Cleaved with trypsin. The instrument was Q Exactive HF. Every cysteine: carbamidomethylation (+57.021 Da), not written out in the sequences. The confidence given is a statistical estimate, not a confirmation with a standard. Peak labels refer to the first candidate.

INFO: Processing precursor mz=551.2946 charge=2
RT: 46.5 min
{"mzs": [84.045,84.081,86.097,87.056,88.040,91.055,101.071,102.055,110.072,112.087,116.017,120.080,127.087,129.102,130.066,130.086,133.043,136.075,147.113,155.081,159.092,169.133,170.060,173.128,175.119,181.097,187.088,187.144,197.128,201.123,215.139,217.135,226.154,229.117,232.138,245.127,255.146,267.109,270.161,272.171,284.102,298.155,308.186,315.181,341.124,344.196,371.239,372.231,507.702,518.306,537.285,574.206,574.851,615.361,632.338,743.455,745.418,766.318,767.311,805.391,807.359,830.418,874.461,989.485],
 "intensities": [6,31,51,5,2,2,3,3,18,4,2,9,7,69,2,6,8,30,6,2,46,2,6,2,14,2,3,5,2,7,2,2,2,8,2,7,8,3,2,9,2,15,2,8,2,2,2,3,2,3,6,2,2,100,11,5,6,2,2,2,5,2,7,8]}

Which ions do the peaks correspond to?
y1 +R at 175.119, y2 +P at 272.171, y3 +V at 371.239, y4 +F at 518.306, y5 +P at 615.361, y5^2 at 308.186, y6 +K at 743.455, y6^2 at 372.231, b7 at 830.418, y2-NH3 at 255.146, b3-H2O at 341.124, int. PFV at 344.196, imm(K-NH3) at 84.081, imm(D) at 88.040, imm(R-NH3) at 112.087, imm(F) at 120.080, imm(W) at 159.092

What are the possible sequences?
GDWKPFVPR (confidence 0.99)

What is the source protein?
Metalloendopeptidase (DPMN_149958, A0A9D4FCS7), residues 1402 to 1410; the same sequence is also encoded elsewhere (other genes: 1).

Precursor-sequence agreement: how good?
The deviation from the calculated m/z of 551.2956 is -1.9 ppm.

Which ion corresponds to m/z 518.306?
The ion y4 accounts for m/z 518.306: the last 4 residues (FVPR), charge 1+.

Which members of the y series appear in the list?
y1, y2, y3, y4, y5 and y6.